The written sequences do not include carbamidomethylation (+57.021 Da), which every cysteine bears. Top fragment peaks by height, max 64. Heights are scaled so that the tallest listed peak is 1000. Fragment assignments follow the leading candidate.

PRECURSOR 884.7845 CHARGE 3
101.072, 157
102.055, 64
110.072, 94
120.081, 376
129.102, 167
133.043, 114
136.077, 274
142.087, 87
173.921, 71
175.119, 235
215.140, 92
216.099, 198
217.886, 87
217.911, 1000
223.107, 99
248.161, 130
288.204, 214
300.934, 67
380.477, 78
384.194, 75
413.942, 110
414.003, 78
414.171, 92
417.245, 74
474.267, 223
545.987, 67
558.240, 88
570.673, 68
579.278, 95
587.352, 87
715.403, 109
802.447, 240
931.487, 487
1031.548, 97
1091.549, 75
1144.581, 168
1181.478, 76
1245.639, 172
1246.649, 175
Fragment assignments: 175.119 [y1]; 288.204 [y2]; 417.245 [y3]; 474.267 [y4]; 587.352 [y5]; 715.403 [y6]; 802.447 [y7]; 931.487 [y8]; 1144.581 [y10]; 1245.639 [y11]; 579.278 [b5]; 223.107 [a2]; 101.072 [Q immonium]; 102.055 [E immonium]; 133.043 [C(cam) immonium]; 136.077 [Y immonium]; 1246.649 [y11 13C]
Candidates: {"YSSQLSQVQCLITNVESQLGEIR": "very strong"}
Modifications: only the fixed ones
Formula: C112H186N32O40S
Theoretical neutral mass: 2651.3225 Da
Error: +3.5 ppm
Explained intensity: 48%
Bonds covered: 11 of 22
Observed mass: 2651.332 Da

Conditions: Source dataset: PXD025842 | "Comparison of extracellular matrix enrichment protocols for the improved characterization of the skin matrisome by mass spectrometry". The biological source of the sample is Mus musculus. The digest was prepared with trypsin. Instrument = Q Exactive HF.